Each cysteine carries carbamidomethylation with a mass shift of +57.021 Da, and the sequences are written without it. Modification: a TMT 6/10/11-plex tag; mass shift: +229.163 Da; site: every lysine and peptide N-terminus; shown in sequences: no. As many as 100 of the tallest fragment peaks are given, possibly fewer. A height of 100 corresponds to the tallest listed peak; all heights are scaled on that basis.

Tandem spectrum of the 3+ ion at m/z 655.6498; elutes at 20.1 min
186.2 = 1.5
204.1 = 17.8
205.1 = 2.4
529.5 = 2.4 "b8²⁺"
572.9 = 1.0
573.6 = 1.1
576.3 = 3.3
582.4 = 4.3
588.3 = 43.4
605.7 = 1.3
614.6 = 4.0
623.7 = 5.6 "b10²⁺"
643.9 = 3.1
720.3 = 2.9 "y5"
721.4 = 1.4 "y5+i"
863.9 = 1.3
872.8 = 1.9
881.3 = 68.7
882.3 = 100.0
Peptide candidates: {"HDTSASTQSTPAS[HexNAc]SR": 0.20, "HDTSASTQSTPASS[HexNAc]R": 0.20}
The doubt is over which residue is modified.
Measured neutral mass: 1963.928 Da

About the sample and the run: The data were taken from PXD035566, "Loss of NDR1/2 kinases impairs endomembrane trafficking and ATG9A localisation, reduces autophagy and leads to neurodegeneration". This one is from Mus musculus. The sample: strain: C57BL/6J background; material: hippocampus; time: postnatal day 20; extract: total proteome (phospho-enrichment flow-through), high-pH reversed-phase fraction; tmt mix: 5 control and 5 Ndr1/2 double knockout hippocampi; fraction: high-pH fraction 4. Peptides were produced with trypsin as the protease. MS/MS on Orbitrap Eclipse, fragmentation by CID. MS2 resolution: low (0.5 m/z tolerance).